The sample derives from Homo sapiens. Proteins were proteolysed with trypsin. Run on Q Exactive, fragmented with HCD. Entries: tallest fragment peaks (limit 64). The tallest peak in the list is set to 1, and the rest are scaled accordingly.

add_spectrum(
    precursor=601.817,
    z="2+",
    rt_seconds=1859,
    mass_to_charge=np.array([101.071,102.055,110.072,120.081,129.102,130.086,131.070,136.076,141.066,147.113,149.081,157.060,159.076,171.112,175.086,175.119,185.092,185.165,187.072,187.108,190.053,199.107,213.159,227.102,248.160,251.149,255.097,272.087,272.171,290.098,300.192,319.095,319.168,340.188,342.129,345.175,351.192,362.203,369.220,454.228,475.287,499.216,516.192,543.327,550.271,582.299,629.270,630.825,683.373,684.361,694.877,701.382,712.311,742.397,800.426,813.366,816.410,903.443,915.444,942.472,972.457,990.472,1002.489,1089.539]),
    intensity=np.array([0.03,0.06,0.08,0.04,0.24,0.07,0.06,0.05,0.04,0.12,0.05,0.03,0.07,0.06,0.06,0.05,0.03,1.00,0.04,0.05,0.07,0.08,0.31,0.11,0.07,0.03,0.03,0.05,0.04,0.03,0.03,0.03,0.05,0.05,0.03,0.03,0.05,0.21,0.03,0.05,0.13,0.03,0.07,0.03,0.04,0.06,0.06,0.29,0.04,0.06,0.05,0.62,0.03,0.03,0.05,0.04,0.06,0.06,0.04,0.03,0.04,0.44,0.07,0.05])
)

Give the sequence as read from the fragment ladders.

For the precursor at m/z 601.817 in charge state 2+, the neutral mass is 1201.619 Da.

y series, read from the C-terminus, starting from water plus a proton (19.018):
y1 147.113: +128.095 = K
y2 248.160: +101.047 = T
y3 362.203: +114.043 = N
y4 475.287: +113.084 = L/I
y6 701.382: +226.095 = perhaps E + P (order unknown)
y7 816.410: +115.028 = D
y8 903.443: +87.033 = S
y9 990.472: +87.029 = S
y10 1089.539: +99.067 = V
How far from the last y ion to MH+? 113.09 = L/I

b series | from N-terminus | start H+ (1.007):
b2 213.159: +212.152 = perhaps L/I + V (order unknown)
b3 300.192: +87.033 = S

The steps fix LVSSD[226.095 Da]LNTK, where a mass stands for residues that they leave open. I and L are not distinguished.

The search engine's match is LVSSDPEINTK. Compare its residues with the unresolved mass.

PE weighs 226.095, for the gap of 226.095.
Whole peptide: calculated 1201.619 Da, measured 1201.619.

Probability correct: 0.99
Labelled peaks:
- y1, 147.11
- y2, 248.16
- y3, 362.20
- y4, 475.29
- y6, 701.38
- y6^2+, 351.19
- y7, 816.41
- y8, 903.44
- y9, 990.47
- y10, 1089.54
- b2, 213.16
- b3, 300.19
- y1-H2O, 129.10
- y1-NH3, 130.09
- y3-NH3, 345.18
- y6-H2O, 683.37
- y6-NH3, 684.36
- y9-H2O, 972.46
- a2, 185.17
- internal VS, 187.11
- internal PE-CO, 199.11
- internal PE, 227.10
- internal SSD-H2O, 272.09
- internal SSD, 290.10
- internal PEI, 340.19
- internal DPE, 342.13
- internal PEIN, 454.23
- imm E, 102.06